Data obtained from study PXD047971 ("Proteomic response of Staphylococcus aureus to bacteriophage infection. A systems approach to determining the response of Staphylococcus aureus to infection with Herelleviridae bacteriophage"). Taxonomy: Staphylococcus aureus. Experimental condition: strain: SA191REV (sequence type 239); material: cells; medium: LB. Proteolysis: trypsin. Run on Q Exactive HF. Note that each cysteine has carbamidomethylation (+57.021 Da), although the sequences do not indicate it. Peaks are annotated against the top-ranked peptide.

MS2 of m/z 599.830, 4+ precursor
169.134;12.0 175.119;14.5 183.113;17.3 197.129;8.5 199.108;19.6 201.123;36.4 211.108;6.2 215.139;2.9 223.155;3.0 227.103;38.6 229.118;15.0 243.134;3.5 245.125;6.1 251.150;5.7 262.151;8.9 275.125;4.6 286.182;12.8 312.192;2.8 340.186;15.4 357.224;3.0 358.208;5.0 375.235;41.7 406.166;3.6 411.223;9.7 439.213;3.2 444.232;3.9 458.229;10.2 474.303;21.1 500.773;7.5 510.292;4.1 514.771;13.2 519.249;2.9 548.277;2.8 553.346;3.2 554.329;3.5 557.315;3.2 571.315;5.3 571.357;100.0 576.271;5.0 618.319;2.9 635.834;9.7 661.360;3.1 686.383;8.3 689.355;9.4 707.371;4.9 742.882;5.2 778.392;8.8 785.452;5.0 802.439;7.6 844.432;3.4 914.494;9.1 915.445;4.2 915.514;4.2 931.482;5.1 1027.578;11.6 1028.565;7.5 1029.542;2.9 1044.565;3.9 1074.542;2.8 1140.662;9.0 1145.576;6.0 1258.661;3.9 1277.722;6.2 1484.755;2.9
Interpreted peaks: internal PV-CO (169.13); y1 (175.12); internal PV (197.13); internal PE-CO (199.11); a2 (201.12); b2-H2O (211.11); internal EI-CO (215.14); internal HL-CO (223.16); internal PE (227.10); b2 (229.12); internal EI (243.13); y2-NH3 (245.13); internal HL (251.15); y2 (262.15); internal HH (275.13); y5²⁺ (286.18); internal LPE (340.19); y3-H2O (357.22); y3-NH3 (358.21); y3 (375.24); internal MHH (406.17); internal PEIA (411.22); internal AVMH (439.21); y4 (474.30); internal PEIAV (510.29); internal MHHL (519.25); y5-H2O (553.35); y5-NH3 (554.33); y5 (571.36); y6 (686.38); y7 (785.45); y8 (914.49); y9 (1027.58); y10 (1140.66); y11 (1277.72)
Plausible peptides:
  EVLPEIAVMHHLIEVDPVLSR [confident]
Chemical formula: C108H178N28O31S | Calculated monoisotopic mass: 2395.2934 Da | Matched intensity: 73% | Observed mass: 2395.291 Da